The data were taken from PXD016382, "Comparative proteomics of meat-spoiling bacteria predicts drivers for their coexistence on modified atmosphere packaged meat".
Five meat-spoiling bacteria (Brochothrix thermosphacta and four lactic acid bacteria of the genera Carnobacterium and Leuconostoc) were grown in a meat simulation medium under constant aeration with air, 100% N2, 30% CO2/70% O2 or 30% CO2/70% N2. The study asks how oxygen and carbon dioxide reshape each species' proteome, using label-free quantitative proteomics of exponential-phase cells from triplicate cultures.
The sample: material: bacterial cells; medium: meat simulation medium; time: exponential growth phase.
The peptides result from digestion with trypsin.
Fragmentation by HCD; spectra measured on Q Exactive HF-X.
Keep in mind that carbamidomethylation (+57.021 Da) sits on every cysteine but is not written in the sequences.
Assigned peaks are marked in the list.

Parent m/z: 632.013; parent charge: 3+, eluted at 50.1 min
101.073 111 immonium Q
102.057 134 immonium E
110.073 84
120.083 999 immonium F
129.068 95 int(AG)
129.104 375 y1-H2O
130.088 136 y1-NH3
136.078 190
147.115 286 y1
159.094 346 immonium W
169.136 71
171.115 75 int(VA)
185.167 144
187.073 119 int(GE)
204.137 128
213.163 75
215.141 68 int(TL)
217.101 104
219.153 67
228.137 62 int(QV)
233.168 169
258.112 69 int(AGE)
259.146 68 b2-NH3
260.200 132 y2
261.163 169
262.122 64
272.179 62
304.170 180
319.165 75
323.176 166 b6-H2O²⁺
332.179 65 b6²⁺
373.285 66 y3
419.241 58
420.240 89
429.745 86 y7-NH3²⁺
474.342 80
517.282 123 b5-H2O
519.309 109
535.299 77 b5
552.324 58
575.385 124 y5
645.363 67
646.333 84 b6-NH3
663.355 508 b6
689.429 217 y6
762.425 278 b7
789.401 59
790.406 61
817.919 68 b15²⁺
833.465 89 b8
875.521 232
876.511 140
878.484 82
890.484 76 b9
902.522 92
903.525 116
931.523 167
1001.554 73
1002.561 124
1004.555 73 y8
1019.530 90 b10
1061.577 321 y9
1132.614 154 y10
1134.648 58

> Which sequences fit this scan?
1) KFSATQVAGEWNTTLIK [99%]

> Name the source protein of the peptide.
P-type Ca(2+) transporter (RAK27_13130, A0AAW9K151, Carnobacterium maltaromaticum), residues 435 to 451.